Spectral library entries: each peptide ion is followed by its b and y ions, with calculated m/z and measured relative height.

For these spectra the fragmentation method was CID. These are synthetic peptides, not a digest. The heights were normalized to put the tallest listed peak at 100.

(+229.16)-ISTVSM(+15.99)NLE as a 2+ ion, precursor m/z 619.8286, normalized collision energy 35
261.145	8	y2
343.254	17	b1
375.187	8	y3
430.286	8	b2
522.223	8	y4
531.334	33	b3
609.255	58	y5
630.402	100	b4
717.434	17	b5
864.470	25	b6
896.403	8	y8
978.513	33	b7
1091.597	8	b8

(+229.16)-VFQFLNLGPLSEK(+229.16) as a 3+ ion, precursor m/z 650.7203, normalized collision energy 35
329.239	1	b1
353.221	1	y4^2+
376.276	58	y1
401.747	100	y5^2+
430.258	48	y6^2+
476.307	2	b2
486.800	28	y7^2+
505.318	76	y2
543.821	12	y8^2+
592.350	82	y3
600.363	3	y9^2+
604.366	7	b3
673.898	2	y10^2+
705.434	9	y4
751.434	12	b4
802.487	70	y5
859.509	49	y6
864.518	20	b5
972.593	3	y7
978.561	24	b6
1086.636	2	y8
1091.645	41	b7
1148.667	49	b8

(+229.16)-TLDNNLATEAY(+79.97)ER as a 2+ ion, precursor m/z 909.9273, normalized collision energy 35
304.162	1	y2
331.218	10	b1
444.302	12	b2
547.191	10	y3
559.329	100	b3
618.228	34	y4
673.372	11	b4
688.280	1	y11^2+
744.822	1	y12^2+
747.271	1	y5
787.415	24	b5
848.319	33	y6
919.356	17	y7
971.536	37	b7
1032.440	14	y8
1072.584	13	b8
1146.483	12	y9
1201.626	28	b9
1260.526	82	y10
1272.663	13	b10
1375.553	11	y11
1488.637	9	y12
1515.693	5	b11
1644.736	14	b12

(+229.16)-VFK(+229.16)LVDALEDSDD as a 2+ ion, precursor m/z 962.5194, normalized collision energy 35
329.239	4	b1
476.307	1	b2
580.876	68	b6^2+
616.394	15	b7^2+
672.936	19	b8^2+
693.257	4	y6
724.870	7	y11^2+
737.458	25	b9^2+
764.294	6	y7
794.971	81	b10^2+
798.404	4	y12^2+
833.565	10	b3
838.487	29	b11^2+
879.321	12	y8
896.001	100	b12^2+
946.649	21	b4
978.390	1	y9
1045.717	10	b5
1091.474	3	y10
1160.744	16	b6
1231.781	7	b7
1344.865	6	b8
1448.732	3	y11
1473.908	3	b9
1595.800	3	y12

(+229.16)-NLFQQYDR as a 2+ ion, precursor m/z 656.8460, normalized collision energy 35
290.146	3	y2
344.213	36	b1
453.209	7	y3
457.297	38	b2
485.243	1	y7^2+
581.268	10	y4
604.366	46	b3
709.326	12	y5
732.424	36	b4
856.395	35	y6
860.483	39	b5
969.479	26	y7
1023.546	14	b6
1138.573	100	b7

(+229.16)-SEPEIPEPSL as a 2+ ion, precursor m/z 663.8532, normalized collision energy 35
316.187	29	y3
317.202	4	b1
446.245	1	b2
542.282	89	y5
543.298	21	b3
672.340	2	b4
784.409	6	y7
785.424	100	b5
881.461	1	y8
882.477	1	b6
1010.504	2	y9
1011.520	44	b7

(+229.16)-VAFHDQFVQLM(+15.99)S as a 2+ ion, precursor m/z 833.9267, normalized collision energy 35
253.085	1	y2
329.239	2	b1
366.169	6	y3
400.276	3	b2
464.248	9	b6^2+
494.228	6	y4
537.782	20	b7^2+
547.344	6	b3
587.316	16	b8^2+
593.296	3	y5
651.346	93	b9^2+
669.811	1	y11^2+
684.403	9	b4
707.888	62	b10^2+
740.365	5	y6
781.405	100	b11^2+
799.430	16	b5
868.423	3	y7
927.489	10	b6
983.450	1	y8
1074.557	17	b7
1120.509	3	y9
1173.625	51	b8
1267.578	1	y10
1301.684	18	b9
1338.615	2	y11
1414.768	6	b10

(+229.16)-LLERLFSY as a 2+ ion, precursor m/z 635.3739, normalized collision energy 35
182.081	3	y1
269.113	22	y2
343.254	32	b1
371.245	48	b4^2+
407.708	3	y6^2+
416.182	8	y3
427.787	14	b5^2+
456.338	25	b2
501.321	51	b6^2+
529.266	3	y4
544.837	100	b7^2+
585.381	52	b3
685.367	43	y5
741.482	4	b4
814.409	19	y6
854.566	4	b5
927.493	59	y7
1001.635	9	b6
1088.667	4	b7

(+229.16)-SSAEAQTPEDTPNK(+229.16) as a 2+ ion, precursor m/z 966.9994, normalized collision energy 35
317.202	2	b1
376.276	8	y1
404.234	4	b2
475.271	6	b3
490.319	4	y2
587.371	30	y3
604.314	25	b4
675.351	16	b5
688.419	100	y4
803.446	45	y5
904.457	52	b7
932.489	2	y6
1029.541	57	y7
1130.553	27	b9
1245.580	81	b10
1258.648	5	y9
1329.685	15	y10
1346.627	13	b11
1458.727	4	y11
1529.765	2	y12
1557.723	3	b13
1616.797	3	y13

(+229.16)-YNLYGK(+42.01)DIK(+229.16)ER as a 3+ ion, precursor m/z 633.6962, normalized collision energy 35
304.162	2	y2
331.213	2	y3^2+
387.755	99	y4^2+
393.234	6	b1
445.269	9	y5^2+
505.779	4	b6^2+
507.276	12	b2
530.322	3	y6^2+
558.832	7	y7^2+
563.293	2	b7^2+
619.835	12	b8^2+
620.361	30	b3
640.364	4	y8^2+
661.419	4	y3
696.906	10	y9^2+
753.927	26	y10^2+
774.503	7	y4
783.424	15	b4
798.464	22	b9^2+
840.445	10	b5
862.985	100	b10^2+
889.530	4	y5
1010.551	5	b6
1059.636	1	y6
1116.657	4	y7
1125.578	38	b7
1238.662	2	b8
1279.721	2	y8

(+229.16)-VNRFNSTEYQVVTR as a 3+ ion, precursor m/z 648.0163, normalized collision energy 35
276.167	3	y2
300.195	5	b3^2+
329.239	3	b1
375.235	7	y3
383.216	2	y6^2+
430.751	6	b5^2+
443.282	5	b2
474.303	17	y4
498.261	4	y8^2+
524.790	7	b7^2+
589.312	47	b8^2+
602.362	14	y5
670.843	18	b9^2+
672.333	3	y11^2+
734.873	100	b10^2+
746.451	2	b4
750.384	2	y12^2+
765.425	38	y6
784.407	61	b11^2+
807.405	9	y13^2+
833.941	28	b12^2+
860.494	1	b5
884.465	14	b13^2+
894.468	64	y7
995.516	9	y8
1082.548	6	y9
1177.616	2	b8
1196.591	2	y10
1340.680	2	b9
1343.659	3	y11

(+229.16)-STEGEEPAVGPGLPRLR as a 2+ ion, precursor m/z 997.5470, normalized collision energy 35
288.203	1	y2
317.202	4	b1
418.250	6	b2
433.272	2	y8^2+
482.806	2	y9^2+
541.357	7	y4
547.292	32	b3
566.851	15	y11^2+
604.314	7	b4
631.372	6	y12^2+
654.441	3	y5
711.462	2	y6
724.404	40	y14^2+
733.357	51	b5
788.926	4	y15^2+
808.515	10	y7
839.450	9	y16^2+
853.949	7	b15^2+
862.399	100	b6
865.537	16	y8
910.491	25	b16^2+
959.452	6	b7
964.605	32	y9
1030.489	15	b8
1035.642	1	y10
1129.557	23	b9
1132.695	95	y11
1186.579	11	b10
1261.738	25	y12
1340.653	4	b12
1390.780	2	y13
1447.802	22	y14
1453.737	12	b13
1677.892	1	y16
1706.891	3	b15
1819.975	11	b16

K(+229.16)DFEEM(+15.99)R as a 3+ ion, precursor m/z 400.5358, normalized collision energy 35
175.119	33	y1
226.102	6	y3^2+
237.150	11	b2^2+
290.623	11	y4^2+
310.684	17	b3^2+
322.154	100	y2
364.158	50	y5^2+
375.205	44	b4^2+
439.727	22	b5^2+
451.197	61	y3
473.292	50	b2
513.244	28	b6^2+
580.240	22	y4
620.361	11	b3

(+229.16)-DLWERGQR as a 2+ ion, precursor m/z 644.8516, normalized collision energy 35
258.654	1	y4^2+
303.178	1	y2
345.197	28	b1
360.199	10	y3
458.281	7	b2
465.256	3	b5^2+
472.757	100	y7^2+
493.766	3	b6^2+
516.300	18	y4
557.796	19	b7^2+
773.403	27	b4
831.422	2	y6
929.504	4	b5
944.506	21	y7
986.526	1	b6
1114.584	11	b7